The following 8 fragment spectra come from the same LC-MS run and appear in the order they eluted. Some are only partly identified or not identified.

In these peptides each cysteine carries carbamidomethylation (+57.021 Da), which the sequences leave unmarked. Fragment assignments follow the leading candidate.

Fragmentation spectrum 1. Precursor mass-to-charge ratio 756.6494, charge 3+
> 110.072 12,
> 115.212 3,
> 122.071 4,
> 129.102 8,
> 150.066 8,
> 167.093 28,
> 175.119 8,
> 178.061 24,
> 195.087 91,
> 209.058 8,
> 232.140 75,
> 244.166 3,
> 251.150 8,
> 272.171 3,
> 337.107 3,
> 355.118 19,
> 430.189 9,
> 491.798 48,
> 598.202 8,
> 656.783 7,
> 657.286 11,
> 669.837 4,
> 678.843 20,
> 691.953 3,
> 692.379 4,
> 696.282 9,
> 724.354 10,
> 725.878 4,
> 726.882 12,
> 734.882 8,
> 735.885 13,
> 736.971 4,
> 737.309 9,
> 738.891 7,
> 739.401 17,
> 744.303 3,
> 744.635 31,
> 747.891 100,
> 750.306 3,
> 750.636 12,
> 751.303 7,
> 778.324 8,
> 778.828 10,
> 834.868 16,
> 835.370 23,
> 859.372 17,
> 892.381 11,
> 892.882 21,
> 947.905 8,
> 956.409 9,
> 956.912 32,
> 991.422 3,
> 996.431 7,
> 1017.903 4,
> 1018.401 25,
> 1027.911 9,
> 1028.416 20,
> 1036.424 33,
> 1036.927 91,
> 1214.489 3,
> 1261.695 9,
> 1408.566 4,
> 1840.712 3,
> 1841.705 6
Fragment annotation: y1 = 175.119; y2 = 232.140; y8 = 859.372; y8++ = 430.189; y9 = 996.431; y11++ = 656.783; y13++ = 778.324; y14++ = 834.868; y15++ = 892.381; y16++ = 956.409; y17++ = 1036.424; y18+++ = 736.971; b2 = 195.087; b3 = 355.118; b3++ = 178.061; b5 = 598.202; b17++ = 1017.903; y7-H2O = 744.303; y16-NH3++ = 947.905; y17-NH3++ = 1027.911; b3-H2O = 337.107; a2 = 167.093; prec-NH3+++ = 750.306; immonium H = 110.072; y11++ isotope = 657.286; y18+++ isotope = 737.309; prec-NH3+++ isotope = 750.636; y13++ isotope = 778.828; y14++ isotope = 835.370; y15++ isotope = 892.882; y16++ isotope = 956.912; b17++ isotope = 1018.401; y17-NH3++ isotope = 1028.416; y17++ isotope = 1036.927
Assignment: GHCQDINECRHPGTCPDGR as its M+2 isotope
Certainty: 99%
Explained intensity: 64%
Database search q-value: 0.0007

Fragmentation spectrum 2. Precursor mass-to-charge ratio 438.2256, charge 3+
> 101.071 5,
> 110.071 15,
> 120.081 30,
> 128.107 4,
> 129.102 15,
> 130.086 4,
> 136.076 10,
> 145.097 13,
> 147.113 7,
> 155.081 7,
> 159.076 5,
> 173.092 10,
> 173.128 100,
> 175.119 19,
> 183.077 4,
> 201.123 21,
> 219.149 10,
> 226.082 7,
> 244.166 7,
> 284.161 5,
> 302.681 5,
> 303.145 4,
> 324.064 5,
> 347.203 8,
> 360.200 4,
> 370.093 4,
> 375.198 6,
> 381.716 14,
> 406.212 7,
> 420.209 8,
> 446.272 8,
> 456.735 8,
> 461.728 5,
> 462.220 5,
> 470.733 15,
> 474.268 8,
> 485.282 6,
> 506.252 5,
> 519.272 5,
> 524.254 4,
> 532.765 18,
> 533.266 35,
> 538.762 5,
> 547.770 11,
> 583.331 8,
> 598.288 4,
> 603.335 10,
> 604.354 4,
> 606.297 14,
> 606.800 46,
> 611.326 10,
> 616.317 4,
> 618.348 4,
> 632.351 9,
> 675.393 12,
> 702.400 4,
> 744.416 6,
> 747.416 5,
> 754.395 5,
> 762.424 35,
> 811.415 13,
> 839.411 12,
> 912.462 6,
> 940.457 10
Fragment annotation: none
Assignment: unidentified

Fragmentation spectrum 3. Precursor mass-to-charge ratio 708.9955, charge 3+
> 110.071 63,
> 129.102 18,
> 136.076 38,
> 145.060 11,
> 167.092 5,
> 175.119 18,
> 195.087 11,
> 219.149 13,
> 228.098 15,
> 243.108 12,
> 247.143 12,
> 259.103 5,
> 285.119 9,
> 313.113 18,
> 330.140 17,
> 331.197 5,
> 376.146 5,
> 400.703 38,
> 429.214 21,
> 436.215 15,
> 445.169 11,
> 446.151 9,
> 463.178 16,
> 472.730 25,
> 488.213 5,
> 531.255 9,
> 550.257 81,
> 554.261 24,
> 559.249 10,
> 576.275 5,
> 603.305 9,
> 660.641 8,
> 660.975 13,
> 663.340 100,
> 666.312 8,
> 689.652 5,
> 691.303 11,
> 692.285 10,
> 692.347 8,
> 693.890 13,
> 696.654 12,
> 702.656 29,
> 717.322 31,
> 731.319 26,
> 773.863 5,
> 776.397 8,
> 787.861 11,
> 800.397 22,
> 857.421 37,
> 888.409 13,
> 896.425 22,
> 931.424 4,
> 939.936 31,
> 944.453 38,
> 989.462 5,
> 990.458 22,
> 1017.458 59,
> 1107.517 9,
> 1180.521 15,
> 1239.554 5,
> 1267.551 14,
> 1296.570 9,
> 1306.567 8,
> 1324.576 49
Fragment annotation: y1 = 175.119; y4 = 436.215; y5 = 550.257; y6 = 663.340; y7 = 800.397; y7++ = 400.703; y8 = 857.421; y8++ = 429.214; y9 = 944.453; y9++ = 472.730; y10 = 1107.517; y10++ = 554.261; y17++ = 896.425; y18++ = 939.936; y19++ = 990.458; y19+++ = 660.641; y20+++ = 689.652; b2 = 145.060; b10 = 888.409; b11 = 1017.458; b12 = 1180.521; b13 = 1267.551; b14 = 1324.576; b15++ = 731.319; b16++ = 787.861; y18-NH3++ = 931.424; b3-H2O = 228.098; b14-H2O = 1306.567; a11 = 989.462; a13 = 1239.554; prec-H2O+++ = 702.656; int. GH-CO = 167.092; int. GH = 195.087; int. NSSS = 376.146; immonium H = 110.071; immonium Y = 136.076; y19+++ isotope = 660.975
Assignment: GSTSGSRAPSEYSGHLNSSSR as its M+1 isotope
Certainty: 99%
Explained intensity: 76%
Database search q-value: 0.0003

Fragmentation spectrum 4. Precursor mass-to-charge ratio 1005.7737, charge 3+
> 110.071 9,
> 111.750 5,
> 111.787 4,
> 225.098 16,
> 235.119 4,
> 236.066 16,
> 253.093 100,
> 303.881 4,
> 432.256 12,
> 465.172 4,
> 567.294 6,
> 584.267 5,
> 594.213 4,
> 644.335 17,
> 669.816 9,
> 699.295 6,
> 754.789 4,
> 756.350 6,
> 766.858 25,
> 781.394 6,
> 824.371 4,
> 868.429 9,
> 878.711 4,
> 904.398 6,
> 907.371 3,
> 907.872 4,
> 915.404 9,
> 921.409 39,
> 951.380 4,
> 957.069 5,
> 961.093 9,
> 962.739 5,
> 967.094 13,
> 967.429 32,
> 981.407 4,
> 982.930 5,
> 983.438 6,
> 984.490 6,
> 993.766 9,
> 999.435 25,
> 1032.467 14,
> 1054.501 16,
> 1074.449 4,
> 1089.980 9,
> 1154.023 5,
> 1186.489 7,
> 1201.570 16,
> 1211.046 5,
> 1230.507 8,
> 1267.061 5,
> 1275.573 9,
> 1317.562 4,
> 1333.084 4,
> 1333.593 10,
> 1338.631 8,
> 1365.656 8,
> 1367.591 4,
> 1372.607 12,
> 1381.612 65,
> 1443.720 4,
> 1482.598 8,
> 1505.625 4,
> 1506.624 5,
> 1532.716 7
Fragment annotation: y3 = 432.256; y5 = 644.335; y6 = 781.394; y7 = 868.429; y8 = 1054.501; y9 = 1201.570; y10 = 1338.631; y10++ = 669.816; y12 = 1532.716; y12++ = 766.858; y13++ = 824.371; y16++ = 982.930; y17++ = 1032.467; y18++ = 1089.980; y19++ = 1154.023; y20++ = 1211.046; y21++ = 1275.573; y22++ = 1333.084; y23++ = 1381.612; y23+++ = 921.409; y24+++ = 967.094; b2 = 253.093; b4 = 465.172; b5 = 594.213; b8 = 951.380; b13 = 1482.598; b16++ = 907.371; y21-NH3++ = 1267.061; y23-H2O++ = 1372.607; a2 = 225.098; prec-H2O+++ = 999.435; int. HP = 235.119; int. PDENK = 584.267; int. PDENKD = 699.295; immonium H = 110.071; b16++ isotope = 907.872; y24+++ isotope = 967.429; y16++ isotope = 983.438; y22++ isotope = 1333.593
Assignment: DHPDENKDVSTEN(+0.98)GHHFWSHPDREK as its M+1 isotope
Certainty: 90%
Explained intensity: 78%

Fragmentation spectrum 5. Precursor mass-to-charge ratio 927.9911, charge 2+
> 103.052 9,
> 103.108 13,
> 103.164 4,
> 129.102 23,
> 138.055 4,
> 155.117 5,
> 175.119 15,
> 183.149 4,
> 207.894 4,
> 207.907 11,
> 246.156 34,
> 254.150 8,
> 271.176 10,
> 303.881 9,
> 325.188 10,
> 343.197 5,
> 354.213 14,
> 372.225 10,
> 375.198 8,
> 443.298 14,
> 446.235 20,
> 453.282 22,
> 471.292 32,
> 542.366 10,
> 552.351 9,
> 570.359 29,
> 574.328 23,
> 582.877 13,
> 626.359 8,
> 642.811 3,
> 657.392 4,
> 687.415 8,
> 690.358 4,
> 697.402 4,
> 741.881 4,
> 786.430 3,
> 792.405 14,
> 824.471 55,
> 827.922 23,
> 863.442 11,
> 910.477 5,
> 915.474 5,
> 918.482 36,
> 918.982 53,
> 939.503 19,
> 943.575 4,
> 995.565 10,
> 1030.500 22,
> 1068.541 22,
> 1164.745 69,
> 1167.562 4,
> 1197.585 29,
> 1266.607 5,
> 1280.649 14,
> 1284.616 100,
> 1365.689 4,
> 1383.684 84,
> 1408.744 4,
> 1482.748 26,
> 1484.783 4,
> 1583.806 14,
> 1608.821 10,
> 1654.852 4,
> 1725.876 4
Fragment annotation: y1 = 175.119; y2 = 246.156; y3 = 375.198; y4 = 446.235; y5 = 574.328; y6 = 687.415; y7 = 824.471; y8 = 939.503; y9 = 1068.541; y10 = 1197.585; y11 = 1284.616; y11++ = 642.811; y12 = 1383.684; y13 = 1482.748; y13++ = 741.881; y14 = 1583.806; y14++ = 792.405; y15 = 1654.852; y15++ = 827.922; y16 = 1725.876; y16++ = 863.442; b3 = 271.176; b4 = 372.225; b5 = 471.292; b6 = 570.359; b7 = 657.392; b8 = 786.430; b9 = 915.474; b10 = 1030.500; b11 = 1167.562; b12 = 1280.649; b13 = 1408.744; b15 = 1608.821; y11-H2O = 1266.607; b3-NH3 = 254.150; b4-H2O = 354.213; b5-H2O = 453.282; b6-H2O = 552.351; a5 = 443.298; a6 = 542.366; prec-H2O++ = 918.482; prec-NH3++ = 918.982; int. AATV = 343.197
Assignment: KAATVVSEEDHLKAEAR as its M+1 isotope
Certainty: 99%
Explained intensity: 79%
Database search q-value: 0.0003

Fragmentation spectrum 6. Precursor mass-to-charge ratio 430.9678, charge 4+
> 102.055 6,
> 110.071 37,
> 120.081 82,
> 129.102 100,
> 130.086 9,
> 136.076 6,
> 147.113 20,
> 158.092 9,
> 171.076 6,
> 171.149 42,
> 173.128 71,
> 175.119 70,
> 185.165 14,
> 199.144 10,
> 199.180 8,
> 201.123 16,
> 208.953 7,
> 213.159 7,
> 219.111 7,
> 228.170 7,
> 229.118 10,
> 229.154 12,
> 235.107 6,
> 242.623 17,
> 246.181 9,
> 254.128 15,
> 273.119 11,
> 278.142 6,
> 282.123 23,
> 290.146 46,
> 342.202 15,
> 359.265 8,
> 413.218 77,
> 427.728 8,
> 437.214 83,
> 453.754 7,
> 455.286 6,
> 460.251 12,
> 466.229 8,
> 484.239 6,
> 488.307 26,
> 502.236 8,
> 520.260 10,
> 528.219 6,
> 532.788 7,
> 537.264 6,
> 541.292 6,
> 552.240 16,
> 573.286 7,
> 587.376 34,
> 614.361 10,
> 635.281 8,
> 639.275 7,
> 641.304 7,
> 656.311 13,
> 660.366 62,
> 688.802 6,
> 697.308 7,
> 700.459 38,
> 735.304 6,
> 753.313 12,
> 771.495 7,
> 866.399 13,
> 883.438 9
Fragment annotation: y1 = 175.119; y2 = 290.146; y3 = 437.214; y3++ = 219.111; y4 = 552.240; y5 = 639.275; y6 = 753.313; y7 = 866.399; y8++ = 502.236; y11++ = 697.308; b2 = 199.144; b7++ = 427.728; b9++ = 541.292; y1-NH3 = 158.092; y2-NH3 = 273.119; y6-H2O = 735.304; y11-NH3++ = 688.802; a2 = 171.149; int. NFEH = 528.219; immonium E = 102.055; immonium H = 110.071; immonium F = 120.081
Assignment: VVKNFEHLNSDFDR as its M+1 isotope
Certainty: 99%
Explained intensity: 40%
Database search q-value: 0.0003

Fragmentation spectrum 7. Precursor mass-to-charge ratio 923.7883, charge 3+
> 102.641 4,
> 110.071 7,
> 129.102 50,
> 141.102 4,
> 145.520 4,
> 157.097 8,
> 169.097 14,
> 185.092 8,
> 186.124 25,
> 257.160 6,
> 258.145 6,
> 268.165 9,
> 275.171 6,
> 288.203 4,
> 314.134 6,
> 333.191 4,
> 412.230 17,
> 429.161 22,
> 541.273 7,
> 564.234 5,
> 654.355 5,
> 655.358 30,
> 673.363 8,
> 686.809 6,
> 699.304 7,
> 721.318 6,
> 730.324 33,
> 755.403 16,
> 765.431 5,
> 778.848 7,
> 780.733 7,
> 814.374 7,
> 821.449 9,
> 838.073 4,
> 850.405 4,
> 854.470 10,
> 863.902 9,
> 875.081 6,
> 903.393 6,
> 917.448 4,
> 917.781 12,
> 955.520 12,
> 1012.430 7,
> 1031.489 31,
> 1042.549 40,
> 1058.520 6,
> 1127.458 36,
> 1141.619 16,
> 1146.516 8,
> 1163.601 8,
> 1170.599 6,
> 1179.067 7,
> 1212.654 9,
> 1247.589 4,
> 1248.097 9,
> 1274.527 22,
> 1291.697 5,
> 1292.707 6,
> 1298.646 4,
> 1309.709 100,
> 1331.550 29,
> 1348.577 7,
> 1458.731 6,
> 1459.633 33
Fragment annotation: y2 = 275.171; y3 = 412.230; y4 = 541.273; y5 = 654.355; y6 = 755.403; y7 = 854.470; y8 = 955.520; y9 = 1042.549; y10 = 1141.619; y11 = 1212.654; y12 = 1309.709; y12++ = 655.358; y15++ = 821.449; y21++ = 1170.599; b2 = 185.092; b3 = 314.134; b4 = 429.161; b9 = 1012.430; b10 = 1127.458; b10++ = 564.234; b11 = 1274.527; b12 = 1331.550; b13 = 1459.633; b13++ = 730.324; b14++ = 778.848; b15++ = 814.374; b16++ = 863.902; b22++ = 1179.067; b23++ = 1247.589; y1-H2O = 129.102; y2-H2O = 257.160; y2-NH3 = 258.145; y12-H2O = 1291.697; b13-H2O++ = 721.318; a2 = 157.097; prec-H2O+++ = 917.448; prec-NH3+++ = 917.781; int. PA-CO = 141.102; int. PA = 169.097; int. GK = 186.124; int. PAV = 268.165; int. FGK = 333.191; int. PSRNED = 699.304; immonium H = 110.071; b23++ isotope = 1248.097; y12-H2O isotope = 1292.707
Assignment: SPEDPSRNEDFGKPAVSTVTLEHQK as its M+1 isotope
Certainty: 99%
Explained intensity: 84%
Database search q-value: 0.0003

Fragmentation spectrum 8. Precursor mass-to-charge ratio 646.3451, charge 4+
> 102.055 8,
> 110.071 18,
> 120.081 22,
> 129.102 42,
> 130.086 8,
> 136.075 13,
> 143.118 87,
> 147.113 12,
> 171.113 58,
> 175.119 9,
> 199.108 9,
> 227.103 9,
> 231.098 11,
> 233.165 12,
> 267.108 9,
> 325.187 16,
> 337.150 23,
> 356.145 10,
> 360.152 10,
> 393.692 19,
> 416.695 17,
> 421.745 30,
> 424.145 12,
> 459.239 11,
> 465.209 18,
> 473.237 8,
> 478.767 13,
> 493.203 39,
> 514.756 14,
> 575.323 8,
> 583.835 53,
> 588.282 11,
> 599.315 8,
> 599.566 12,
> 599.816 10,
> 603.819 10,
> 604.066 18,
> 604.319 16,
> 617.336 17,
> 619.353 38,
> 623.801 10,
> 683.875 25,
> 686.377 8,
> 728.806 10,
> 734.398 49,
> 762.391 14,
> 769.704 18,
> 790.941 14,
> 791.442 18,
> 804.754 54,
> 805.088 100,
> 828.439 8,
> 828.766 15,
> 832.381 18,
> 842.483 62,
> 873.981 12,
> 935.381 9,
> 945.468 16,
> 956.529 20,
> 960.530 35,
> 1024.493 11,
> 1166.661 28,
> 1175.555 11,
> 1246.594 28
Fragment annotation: y1 = 147.113; y5 = 617.336; y7 = 842.483; y7++ = 421.745; y8 = 956.529; y8++ = 478.767; y10 = 1166.661; y10++ = 583.835; y11++ = 619.353; y12++ = 683.875; y13++ = 734.398; y14++ = 790.941; y17++ = 960.530; y18+++ = 686.377; y21+++ = 804.754; y21++++ = 603.819; y22+++ = 828.439; b2 = 171.113; y1-H2O = 129.102; y1-NH3 = 130.086; y10-NH3++ = 575.323; a2 = 143.118; int. PE-CO = 199.108; int. PE = 227.103; int. TE = 231.098; int. EH = 267.108; int. PLN = 325.187; int. PEE = 356.145; int. PEEH = 493.203; immonium E = 102.055; immonium H = 110.071; y21++++ isotope = 604.066; y21++++ 2nd isotope = 604.319; y14++ isotope = 791.442; y21+++ isotope = 805.088; y22+++ isotope = 828.766
Assignment: VAPEEHPT(+27.99)LLTEAPLNPKANREK
Certainty: 85%
Error: +0.5 ppm
Explained intensity: 72%
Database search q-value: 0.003

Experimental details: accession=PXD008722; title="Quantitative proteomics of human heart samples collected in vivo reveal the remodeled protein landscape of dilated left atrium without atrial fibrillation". Taxon: Homo sapiens. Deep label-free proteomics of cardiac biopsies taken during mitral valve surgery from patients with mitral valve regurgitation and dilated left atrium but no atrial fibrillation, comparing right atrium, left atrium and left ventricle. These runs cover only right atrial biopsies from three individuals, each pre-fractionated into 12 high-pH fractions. Experimental condition: material: right atrium biopsy; clinical group: mitral valve regurgitation; fraction: 1. Proteolysis was carried out with trypsin. Fragmentation by HCD; spectra measured on Q Exactive.